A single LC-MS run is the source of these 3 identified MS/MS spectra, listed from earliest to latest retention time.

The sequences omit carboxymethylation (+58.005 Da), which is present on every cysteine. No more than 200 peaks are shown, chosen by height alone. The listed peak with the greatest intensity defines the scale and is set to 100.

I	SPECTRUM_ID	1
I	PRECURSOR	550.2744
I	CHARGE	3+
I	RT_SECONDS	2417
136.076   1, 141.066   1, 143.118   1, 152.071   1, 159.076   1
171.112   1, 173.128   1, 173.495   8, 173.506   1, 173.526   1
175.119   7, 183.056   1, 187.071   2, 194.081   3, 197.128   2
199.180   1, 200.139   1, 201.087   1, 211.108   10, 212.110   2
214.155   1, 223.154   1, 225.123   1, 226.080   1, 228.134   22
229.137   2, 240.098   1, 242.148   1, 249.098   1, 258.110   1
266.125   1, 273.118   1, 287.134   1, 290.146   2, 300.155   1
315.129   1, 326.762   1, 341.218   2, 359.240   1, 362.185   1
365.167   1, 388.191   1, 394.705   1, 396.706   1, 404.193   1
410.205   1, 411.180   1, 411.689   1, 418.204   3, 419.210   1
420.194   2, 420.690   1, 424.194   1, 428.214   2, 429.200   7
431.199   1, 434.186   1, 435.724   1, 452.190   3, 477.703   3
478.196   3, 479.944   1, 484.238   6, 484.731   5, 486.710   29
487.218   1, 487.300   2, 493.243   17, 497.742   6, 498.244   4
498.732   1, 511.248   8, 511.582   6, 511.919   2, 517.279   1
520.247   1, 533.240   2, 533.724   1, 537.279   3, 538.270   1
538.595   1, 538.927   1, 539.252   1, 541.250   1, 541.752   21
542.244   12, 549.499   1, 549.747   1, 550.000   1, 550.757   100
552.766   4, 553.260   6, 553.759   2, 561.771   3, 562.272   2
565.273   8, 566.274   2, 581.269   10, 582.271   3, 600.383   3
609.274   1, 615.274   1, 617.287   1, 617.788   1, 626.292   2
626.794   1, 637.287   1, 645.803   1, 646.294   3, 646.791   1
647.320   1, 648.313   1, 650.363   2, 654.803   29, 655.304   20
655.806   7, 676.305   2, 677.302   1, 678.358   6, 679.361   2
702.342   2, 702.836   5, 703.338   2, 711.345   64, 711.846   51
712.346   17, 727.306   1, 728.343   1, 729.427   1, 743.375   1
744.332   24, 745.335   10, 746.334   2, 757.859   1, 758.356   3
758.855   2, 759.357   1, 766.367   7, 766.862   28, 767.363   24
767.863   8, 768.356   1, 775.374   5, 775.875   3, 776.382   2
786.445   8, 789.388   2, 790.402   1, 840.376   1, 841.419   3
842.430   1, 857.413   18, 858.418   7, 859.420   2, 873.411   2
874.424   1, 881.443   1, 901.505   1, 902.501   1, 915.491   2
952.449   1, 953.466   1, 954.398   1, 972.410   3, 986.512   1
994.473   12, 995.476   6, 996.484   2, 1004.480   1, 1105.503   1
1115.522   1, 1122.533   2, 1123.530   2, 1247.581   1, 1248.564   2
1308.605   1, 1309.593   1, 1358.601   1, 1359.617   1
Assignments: 175.119 is y_1, 290.146 is y_2, 418.204 is y_3, 581.269 is y_4, 744.332 is y_5, 857.413 is y_6, 994.473 is y_7, 497.742 is y_7^2+, 1122.533 is y_8, 561.771 is y_8^2+, 626.292 is y_9^2+, 1308.605 is y_10, 654.803 is y_10^2+, 711.345 is y_11^2+, 775.374 is y_12^2+, 228.134 is b_2, 341.218 is b_3, 396.706 is b_7^2+, 273.118 is y_2-17, 727.306 is y_5-17, 1105.503 is y_8-17, 552.766 is y_8-18^2+, 553.260 is y_8-17^2+, 617.287 is y_9-18^2+, 645.803 is y_10-18^2+, 646.294 is y_10-17^2+, 702.342 is y_11-18^2+, 702.836 is y_11-17^2+, 766.367 is y_12-18^2+, 766.862 is y_12-17^2+, 211.108 is b_2-17, 388.191 is b_7-17^2+, 200.139 is a_2, 143.118 is internal LG-28, 159.076 is internal GE-28, 171.112 is internal LG, 187.071 is internal GE, 214.155 is internal QL-28, 240.098 is internal EQ-18, 242.148 is internal QL, 258.110 is internal EQ, 266.125 is internal QH, 300.155 is internal LGE, 315.129 is internal GEQ, 428.214 is internal QLGE, 452.190 is internal GEQH, 136.076 is imm(Y), 212.110 is b_2-17 13C, 229.137 is b_2 13C, 419.210 is y_3 13C, 498.244 is y_7^2+ 13C, 553.759 is y_8-17^2+ 13C, 562.272 is y_8^2+ 13C, 582.271 is y_4 13C, 617.788 is y_9-18^2+ 13C, 626.794 is y_9^2+ 13C, 646.791 is y_10-17^2+ 13C, 655.304 is y_10^2+ 13C, 655.806 is y_10^2+ 13C2, 703.338 is y_11-17^2+ 13C, 711.846 is y_11^2+ 13C, 712.346 is y_11^2+ 13C2, 745.335 is y_5 13C, 746.334 is y_5 13C2, 767.363 is y_12-17^2+ 13C, 767.863 is y_12-17^2+ 13C2, 775.875 is y_12^2+ 13C, 776.382 is y_12^2+ 13C2, 858.418 is y_6 13C, 859.420 is y_6 13C2, 995.476 is y_7 13C, 996.484 is y_7 13C2, 1123.530 is y_8 13C
Best candidate: VQLGEQHLYYQDR
Chance of being right: 0.99
Calculated monoisotopic mass: 1647.8005 Da | Share of listed intensity explained: 58% | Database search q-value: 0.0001

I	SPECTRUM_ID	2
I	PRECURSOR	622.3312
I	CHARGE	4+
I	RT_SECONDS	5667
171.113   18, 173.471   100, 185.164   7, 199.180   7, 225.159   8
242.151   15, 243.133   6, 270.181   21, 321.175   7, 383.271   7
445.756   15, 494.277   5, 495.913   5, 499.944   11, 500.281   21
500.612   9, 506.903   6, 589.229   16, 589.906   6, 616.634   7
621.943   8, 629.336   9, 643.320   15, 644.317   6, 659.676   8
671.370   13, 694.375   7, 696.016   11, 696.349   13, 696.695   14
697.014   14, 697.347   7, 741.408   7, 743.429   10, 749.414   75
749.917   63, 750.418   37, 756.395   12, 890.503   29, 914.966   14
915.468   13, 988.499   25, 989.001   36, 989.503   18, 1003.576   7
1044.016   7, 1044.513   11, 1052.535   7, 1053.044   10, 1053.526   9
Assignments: 321.175 is y_3, 643.320 is y_6, 756.395 is y_7, 749.414 is y_13^2+, 499.944 is y_13^3+, 914.966 is y_16^2+, 988.499 is y_17^2+, 1052.535 is y_18^2+, 171.113 is b_2, 270.181 is b_3, 383.271 is b_4, 671.370 is b_12^2+, 1044.016 is y_18-17^2+, 644.317 is y_6 13C, 749.917 is y_13^2+ 13C, 750.418 is y_13^2+ 13C2, 915.468 is y_16^2+ 13C, 989.001 is y_17^2+ 13C, 989.503 is y_17^2+ 13C2, 1044.513 is y_18-17^2+ 13C, 1053.044 is y_18^2+ 13C
Best candidate: VAVIQFSEDPRVEFLLNAHSSK
Chance of being right: 0.90
Calculated monoisotopic mass: 2485.2965 Da | Share of listed intensity explained: 53% | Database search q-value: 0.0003

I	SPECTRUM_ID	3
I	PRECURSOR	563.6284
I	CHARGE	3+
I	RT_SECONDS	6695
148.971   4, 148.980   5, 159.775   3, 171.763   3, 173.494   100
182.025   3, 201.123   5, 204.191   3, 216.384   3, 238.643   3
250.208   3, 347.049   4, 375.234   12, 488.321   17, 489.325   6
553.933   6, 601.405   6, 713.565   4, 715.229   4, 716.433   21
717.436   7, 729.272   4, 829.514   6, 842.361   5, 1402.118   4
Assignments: 375.234 is y_3, 488.321 is y_4, 601.405 is y_5, 716.433 is y_6, 829.514 is y_7, 729.272 is b_8-18, 842.361 is b_9-18, 489.325 is y_4 13C, 717.436 is y_6 13C
Best candidate: GAGTDEDTLIDIIVTR
Chance of being right: 0.90
Calculated monoisotopic mass: 1687.8628 Da | Share of listed intensity explained: 35% | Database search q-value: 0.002 | Protein's organism: Sus scrofa

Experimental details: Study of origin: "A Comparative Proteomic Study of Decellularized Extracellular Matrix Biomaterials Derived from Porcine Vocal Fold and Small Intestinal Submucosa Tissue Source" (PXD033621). Organism of origin: Sus scrofa. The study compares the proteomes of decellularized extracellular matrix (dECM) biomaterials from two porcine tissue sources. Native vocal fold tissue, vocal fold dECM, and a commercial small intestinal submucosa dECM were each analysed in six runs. Conditions of this sample: material: small intestinal submucosa; treatment: decellularized (commercial). The digesting enzyme was trypsin. Instrument of acquisition: Orbitrap Fusion.